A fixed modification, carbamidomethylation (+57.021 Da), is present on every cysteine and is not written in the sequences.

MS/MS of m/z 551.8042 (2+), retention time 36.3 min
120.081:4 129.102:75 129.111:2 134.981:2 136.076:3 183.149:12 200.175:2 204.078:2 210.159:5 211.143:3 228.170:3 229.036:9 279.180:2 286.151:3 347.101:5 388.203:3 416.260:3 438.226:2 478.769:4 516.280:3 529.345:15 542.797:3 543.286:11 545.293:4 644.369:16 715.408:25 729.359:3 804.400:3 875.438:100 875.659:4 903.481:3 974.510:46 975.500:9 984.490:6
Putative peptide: KVCADLIRGA
Estimated probability: 99%
Modifications: only the fixed ones
Elemental formula: C46H83N15O14S
Backbone bonds with an ion: 7 of 9
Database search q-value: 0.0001
Protein match: Small ribosomal subunit protein uS10 (RPS20, P60866)
Observed mass: 1101.594 Da
Peak assignments:
120.081 4 ?
129.102 75 ?
129.111 2 ?
134.981 2 ?
136.076 3 ?
183.149 12 ?
200.175 2 a2
204.078 2 ?
210.159 5 b2-H2O
211.143 3 b2-NH3
228.170 3 b2
229.036 9 ?
279.180 2 ?
286.151 3 y3-NH3
347.101 5 int(CAD)
388.203 3 b3
416.260 3 y4
438.226 2 y8 2+
478.769 4 b8 2+
516.280 3 ?
529.345 15 y5
542.797 3 precursor-H2O 2+
543.286 11 precursor-NH3 2+
545.293 4 ?
644.369 16 y6
715.408 25 y7
729.359 3 ?
804.400 3 ?
875.438 100 y8
875.659 4 ?
903.481 3 ?
974.510 46 y9
975.500 9 ?
984.490 6 ?

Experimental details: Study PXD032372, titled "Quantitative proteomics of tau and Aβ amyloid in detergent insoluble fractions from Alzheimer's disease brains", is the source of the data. Organism(s): Homo sapiens. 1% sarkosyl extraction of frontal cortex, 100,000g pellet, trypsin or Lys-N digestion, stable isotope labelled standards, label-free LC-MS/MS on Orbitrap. Conditions of this sample: material: frontal cortex; clinical group: Alzheimer's disease. Digest: Lys-N. Tandem mass spectra were obtained on Orbitrap Eclipse by means of HCD fragmentation.